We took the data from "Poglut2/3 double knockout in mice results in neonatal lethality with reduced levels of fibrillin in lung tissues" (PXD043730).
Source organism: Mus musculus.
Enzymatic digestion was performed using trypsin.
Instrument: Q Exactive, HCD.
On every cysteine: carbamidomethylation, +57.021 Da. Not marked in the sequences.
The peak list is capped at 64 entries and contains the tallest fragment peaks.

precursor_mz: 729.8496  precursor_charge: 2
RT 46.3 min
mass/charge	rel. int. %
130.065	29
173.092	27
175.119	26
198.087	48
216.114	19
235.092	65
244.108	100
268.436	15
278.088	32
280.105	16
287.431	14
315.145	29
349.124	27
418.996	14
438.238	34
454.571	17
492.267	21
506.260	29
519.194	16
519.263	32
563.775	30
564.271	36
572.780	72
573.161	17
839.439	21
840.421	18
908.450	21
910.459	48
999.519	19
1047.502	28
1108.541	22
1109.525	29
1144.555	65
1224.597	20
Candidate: GWAPPDKSISNATD
Certainty: more likely than not, 75%
Peak assignments:
| m/z | ion |
|---|---|
| 173.092 | internal AT |
| 216.114 | a2 |
| 235.092 | y2 |
| 244.108 | b2 |
| 315.145 | b3 |
| 438.238 | internal PPDK |
| 563.775 | y11-H2O(2+) |
| 564.271 | y11-NH3(2+) |
| 572.780 | y11(2+) |
| 1047.502 | y10 |
| 1144.555 | y11 |
| 1224.597 | b12 |